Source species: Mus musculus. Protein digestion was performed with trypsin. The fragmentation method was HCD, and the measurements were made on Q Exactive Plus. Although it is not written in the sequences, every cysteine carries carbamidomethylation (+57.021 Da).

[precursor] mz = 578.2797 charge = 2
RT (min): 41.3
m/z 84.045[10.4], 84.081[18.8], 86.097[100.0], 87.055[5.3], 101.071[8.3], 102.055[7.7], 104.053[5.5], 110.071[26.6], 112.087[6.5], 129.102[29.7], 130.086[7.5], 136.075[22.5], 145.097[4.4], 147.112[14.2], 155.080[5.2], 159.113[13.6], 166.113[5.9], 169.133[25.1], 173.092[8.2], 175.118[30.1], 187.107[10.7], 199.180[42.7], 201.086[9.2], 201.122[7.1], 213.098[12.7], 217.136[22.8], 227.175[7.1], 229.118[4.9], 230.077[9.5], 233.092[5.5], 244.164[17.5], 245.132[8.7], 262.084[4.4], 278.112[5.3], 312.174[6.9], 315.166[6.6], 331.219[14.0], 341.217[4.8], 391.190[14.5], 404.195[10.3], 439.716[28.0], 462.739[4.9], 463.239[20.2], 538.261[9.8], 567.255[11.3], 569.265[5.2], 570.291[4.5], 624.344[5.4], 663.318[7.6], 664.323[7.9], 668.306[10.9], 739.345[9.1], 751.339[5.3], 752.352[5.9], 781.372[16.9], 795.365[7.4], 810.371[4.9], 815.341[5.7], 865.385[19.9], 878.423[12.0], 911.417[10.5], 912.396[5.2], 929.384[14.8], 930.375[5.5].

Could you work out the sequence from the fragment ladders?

The neutral mass is 1154.545 Da for the 2+ precursor at m/z 578.2797.

y ladder, read from the C-terminal end, beginning with water plus a proton (19.018):
y1 147.112: +128.094 = K
y2 244.164: +97.052 = P
y3 404.195: +160.031 = C(+57.02)
y4 567.255: +163.060 = Y
y5 668.306: +101.051 = T
y6 815.341: +147.035 = M(+15.99)
y7 929.384: +114.043 = N
The whole peptide (MH+) lies 226.17 above the last y ion, matching perhaps L/I + L/I

b fragments, read from the N-terminus, starting with one proton (1.007):
b2 227.175: +226.168 = perhaps L/I + L/I
b3 341.217: +114.042 = N
b ion 912.396: +571.179 = a stretch of undetermined residues
End of the b ladder to MH+ - H2O: 225.15 = a gap that could be K + P

Reading, N- to C-terminus: [gap 226.168]NM[+15.9949]TYCPK (unresolved stretches are given as masses).

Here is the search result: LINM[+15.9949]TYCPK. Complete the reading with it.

- LI: calculated 226.168, observed 226.168
Calculated mass 1154.546 Da; observed 1154.545 Da.

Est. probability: 0.99
Identified fragments:
- 84.081: K-NH3 immonium
- 86.097: L/I immonium
- 87.055: N immonium
- 104.053: M immonium
- 129.102: y1-H2O
- 130.086: y1-NH3
- 136.075: Y immonium
- 147.112: y1
- 199.180: a2
- 227.175: b2
- 244.164: y2
- 341.217: b3
- 404.195: y3
- 567.255: y4
- 668.306: y5
- 751.339: y6-CH4SO
- 815.341: y6
- 865.385: y7-CH4SO
- 912.396: b7
- 929.384: y7